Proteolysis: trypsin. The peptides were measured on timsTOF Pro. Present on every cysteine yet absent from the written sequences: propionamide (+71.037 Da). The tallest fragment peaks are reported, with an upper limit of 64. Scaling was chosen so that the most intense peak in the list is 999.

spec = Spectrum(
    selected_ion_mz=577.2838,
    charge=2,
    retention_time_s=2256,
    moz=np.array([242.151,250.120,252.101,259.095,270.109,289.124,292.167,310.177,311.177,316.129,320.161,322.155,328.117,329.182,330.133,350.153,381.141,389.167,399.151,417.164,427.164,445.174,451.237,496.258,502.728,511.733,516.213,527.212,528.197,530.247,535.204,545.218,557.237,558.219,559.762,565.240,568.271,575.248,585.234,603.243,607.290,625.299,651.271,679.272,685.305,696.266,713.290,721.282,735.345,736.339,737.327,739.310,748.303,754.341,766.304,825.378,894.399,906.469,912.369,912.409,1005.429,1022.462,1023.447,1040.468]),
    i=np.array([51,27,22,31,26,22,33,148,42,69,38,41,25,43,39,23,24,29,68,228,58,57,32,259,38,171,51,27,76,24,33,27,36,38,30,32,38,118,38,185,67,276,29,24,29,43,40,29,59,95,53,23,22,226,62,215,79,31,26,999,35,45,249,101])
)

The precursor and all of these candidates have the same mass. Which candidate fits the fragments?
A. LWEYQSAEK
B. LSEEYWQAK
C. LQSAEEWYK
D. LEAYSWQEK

C: LQSAEEWYK.

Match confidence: 99%
Peaks accounted for:
m/z 242.151: b2+
m/z 292.167: y2-H2O+
m/z 310.177: y2+
m/z 316.129: internal EW
m/z 322.155: internal WY-CO
m/z 329.182: b3+
m/z 350.153: internal WY
m/z 417.164: internal SAEE
m/z 427.164: internal EEW-H2O
m/z 445.174: internal EEW
m/z 496.258: y3+
m/z 511.733: y8-H2O++
m/z 516.213: internal AEEW
m/z 568.271: prec-H2O++
m/z 607.290: y4-H2O+
m/z 625.299: y4+
m/z 736.339: y5-H2O+
m/z 754.341: y5+
m/z 825.378: y6+
m/z 894.399: y7-H2O+
m/z 912.409: y7+
m/z 1022.462: y8-H2O+
m/z 1023.447: y8-NH3+
m/z 1040.468: y8+